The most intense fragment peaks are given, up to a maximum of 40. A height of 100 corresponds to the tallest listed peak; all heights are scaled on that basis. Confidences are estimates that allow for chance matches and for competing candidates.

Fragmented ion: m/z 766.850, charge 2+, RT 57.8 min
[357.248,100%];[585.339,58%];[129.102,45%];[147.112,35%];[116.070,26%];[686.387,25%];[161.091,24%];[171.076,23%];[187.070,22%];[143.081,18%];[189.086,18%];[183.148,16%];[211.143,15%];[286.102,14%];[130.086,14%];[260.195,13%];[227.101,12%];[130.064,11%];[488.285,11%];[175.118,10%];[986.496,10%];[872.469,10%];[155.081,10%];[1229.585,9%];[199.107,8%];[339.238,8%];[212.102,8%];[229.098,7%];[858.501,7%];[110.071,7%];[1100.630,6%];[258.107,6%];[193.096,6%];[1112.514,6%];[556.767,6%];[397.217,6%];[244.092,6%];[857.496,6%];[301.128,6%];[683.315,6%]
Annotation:
147.112,y1+
260.195,y2+
357.248,y3+
488.285,y4+
585.339,y5+
686.387,y6+
872.469,y7+
1229.585,y11+
189.086,b2+
129.102,y1-H2O+
130.086,y1-NH3+
339.238,y3-H2O+
171.076,b2-H2O+
286.102,b3-H2O+
161.091,a2+
183.148,int PL-CO
187.070,int GE
199.107,int TP
211.143,int PL
229.098,int PM
244.092,int EN
301.128,int NW
Peptide call: STDGGENWTPMPLK
Probability correct: 99%
Not ruled out: none found
Molecular formula: C66H101N17O23S | Theoretical neutral mass: 1531.6977 Da | Intensity explained: 74% | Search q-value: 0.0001 | Protein match: BNR repeat protein (NITMOv2_0429, A0A0K2G7F3) | Species: Nitrospira moscoviensis | Order not shown by the fragments: S1-T2, G4-N7

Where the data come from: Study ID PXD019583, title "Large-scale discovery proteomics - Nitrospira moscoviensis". Sample organism: Nitrospira moscoviensis. Experimental condition: run type: fraction series; strain: M-1; genome: NZ_CP011801.1; material: cells; medium: NOB mineral salts medium with nitrite; setting: membrane bioreactor, steady state; extract: soluble protein fraction, high pH reversed-phase fractionated; fraction: high pH fraction 4. The proteins were cleaved with trypsin. The peptides were measured on Q Exactive.